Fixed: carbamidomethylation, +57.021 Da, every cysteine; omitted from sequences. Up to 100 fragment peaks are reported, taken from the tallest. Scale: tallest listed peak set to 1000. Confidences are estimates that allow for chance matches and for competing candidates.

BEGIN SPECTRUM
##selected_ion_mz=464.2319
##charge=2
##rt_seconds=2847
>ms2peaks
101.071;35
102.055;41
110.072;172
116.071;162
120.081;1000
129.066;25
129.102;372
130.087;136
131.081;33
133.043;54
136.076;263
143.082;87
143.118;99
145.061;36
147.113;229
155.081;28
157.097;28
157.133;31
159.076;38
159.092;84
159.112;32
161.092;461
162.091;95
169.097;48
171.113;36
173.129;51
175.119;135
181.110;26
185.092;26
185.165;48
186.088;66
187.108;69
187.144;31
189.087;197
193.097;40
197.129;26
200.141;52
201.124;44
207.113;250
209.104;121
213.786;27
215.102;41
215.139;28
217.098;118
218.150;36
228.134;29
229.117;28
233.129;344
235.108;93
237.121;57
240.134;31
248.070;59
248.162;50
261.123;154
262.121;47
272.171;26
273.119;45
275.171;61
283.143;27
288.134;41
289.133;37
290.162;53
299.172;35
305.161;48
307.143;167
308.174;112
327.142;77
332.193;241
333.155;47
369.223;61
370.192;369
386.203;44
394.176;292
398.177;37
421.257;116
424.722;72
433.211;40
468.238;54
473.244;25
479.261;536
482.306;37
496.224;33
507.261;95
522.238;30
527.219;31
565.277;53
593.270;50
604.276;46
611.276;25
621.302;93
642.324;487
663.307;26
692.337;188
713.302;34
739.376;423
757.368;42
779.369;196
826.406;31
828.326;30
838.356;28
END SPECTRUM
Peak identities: int(GA-CO) = 101.071, imm(F) = 120.081, int(GA) = 129.066, y1-H2O = 129.102, y1-NH3 = 130.087, imm(Y) = 136.076, y1 = 147.113, int(SP-CO) = 157.097, a2 = 161.092, int(SP) = 185.092, int(GGA) = 186.088, b2 = 189.087, y2-H2O = 200.141, y2-NH3 = 201.124, y2 = 218.150, int(PY-CO) = 233.129, y5^2 = 240.134, int(PY) = 261.123, int(FGG) = 262.121, y3 = 275.171, y4 = 332.193, int(FGGA) = 333.155, y7^2 = 370.192, y5 = 479.261, int(PYFGG) = 522.238, int(PYFGGA) = 593.270, y6 = 642.324, y7 = 739.376, y8 = 826.406
Best match: TSPYFGGAK
Reliability: 0.99
PTMs: none; Formula: C43H62N10O13; Monoisotopic mass: 926.4498 Da; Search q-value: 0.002; Protein: Glutathione S-transferase omega (DPMN_173257, A0A9D4E335); Position in protein: 157-165; Residues whose order the peaks leave open: none

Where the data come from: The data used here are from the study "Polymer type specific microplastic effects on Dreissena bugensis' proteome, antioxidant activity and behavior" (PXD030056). Species: Dreissena rostriformis bugensis. Sample conditions: material: digestive gland. Cleaved with trypsin. Acquisition was done on Q Exactive HF-X.